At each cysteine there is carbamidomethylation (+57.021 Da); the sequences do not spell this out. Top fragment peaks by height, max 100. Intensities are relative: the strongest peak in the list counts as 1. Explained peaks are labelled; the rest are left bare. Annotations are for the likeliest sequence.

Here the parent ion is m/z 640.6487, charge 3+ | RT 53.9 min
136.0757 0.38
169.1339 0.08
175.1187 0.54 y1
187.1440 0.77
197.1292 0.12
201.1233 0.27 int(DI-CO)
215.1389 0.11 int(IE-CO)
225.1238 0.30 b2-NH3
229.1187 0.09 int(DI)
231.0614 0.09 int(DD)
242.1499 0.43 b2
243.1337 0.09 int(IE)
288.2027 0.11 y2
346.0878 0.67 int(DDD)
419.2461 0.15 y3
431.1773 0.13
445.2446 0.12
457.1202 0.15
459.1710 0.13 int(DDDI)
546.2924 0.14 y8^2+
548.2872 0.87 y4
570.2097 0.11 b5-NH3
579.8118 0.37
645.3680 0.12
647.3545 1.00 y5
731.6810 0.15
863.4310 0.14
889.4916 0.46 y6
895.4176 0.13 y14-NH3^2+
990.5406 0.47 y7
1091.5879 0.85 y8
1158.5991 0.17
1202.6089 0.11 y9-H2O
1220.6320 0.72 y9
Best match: LQDDDIETTK(gg)VEMLR
Chance of being right: 99%
Modifications: a diglycine remnant of ubiquitin on K10
Elemental formula: C79H134N22O31S
Intensity explained: 74%
Cleavages seen: 10 of 14
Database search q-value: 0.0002
From protein: Nuclear pore complex protein Nup85 (Nup85, Q8R480)
Protein's organism: Mus musculus

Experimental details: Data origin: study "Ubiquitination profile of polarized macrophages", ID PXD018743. Material from Mus musculus was analysed. Digestion was done with trypsin. Instrument used: Q Exactive. Fragmentation used: HCD.